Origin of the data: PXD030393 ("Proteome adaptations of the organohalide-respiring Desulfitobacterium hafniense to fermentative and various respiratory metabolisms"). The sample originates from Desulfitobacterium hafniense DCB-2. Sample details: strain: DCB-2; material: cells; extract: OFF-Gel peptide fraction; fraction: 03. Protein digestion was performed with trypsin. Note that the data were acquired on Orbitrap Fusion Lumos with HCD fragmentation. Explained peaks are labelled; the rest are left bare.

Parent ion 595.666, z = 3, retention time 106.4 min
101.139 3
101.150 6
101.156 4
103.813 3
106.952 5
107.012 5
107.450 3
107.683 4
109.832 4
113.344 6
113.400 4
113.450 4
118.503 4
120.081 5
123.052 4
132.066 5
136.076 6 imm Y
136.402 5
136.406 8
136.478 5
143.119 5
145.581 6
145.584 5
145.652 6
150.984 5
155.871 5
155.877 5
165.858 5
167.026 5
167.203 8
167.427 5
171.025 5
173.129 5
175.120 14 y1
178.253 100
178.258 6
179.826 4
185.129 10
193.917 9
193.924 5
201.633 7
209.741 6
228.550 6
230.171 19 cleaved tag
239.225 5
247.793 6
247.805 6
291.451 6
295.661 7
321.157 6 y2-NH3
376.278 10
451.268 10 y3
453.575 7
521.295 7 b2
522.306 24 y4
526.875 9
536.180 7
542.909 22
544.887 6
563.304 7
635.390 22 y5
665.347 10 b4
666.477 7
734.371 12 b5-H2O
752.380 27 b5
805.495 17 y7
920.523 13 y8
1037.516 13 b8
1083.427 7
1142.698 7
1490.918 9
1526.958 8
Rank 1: [+229.1629]-QYSGSIDGLIALYR
ID confidence: 99%
Not ruled out: n/a
Modified residues: a TMT 6/10/11-plex tag on the N-terminus | Monoisotopic mass: 1783.9671 Da | Matched intensity: 31% | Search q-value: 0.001 | Source protein: DNA binding domain protein, excisionase family (Dhaf_4561, B8FWR4) | Location: 132-145 | Protein's organism: Desulfitobacterium hafniense | Neutral mass: 1783.976 Da | Stretches of unproven order: Q1-Y2, S3-G4, L12-Y13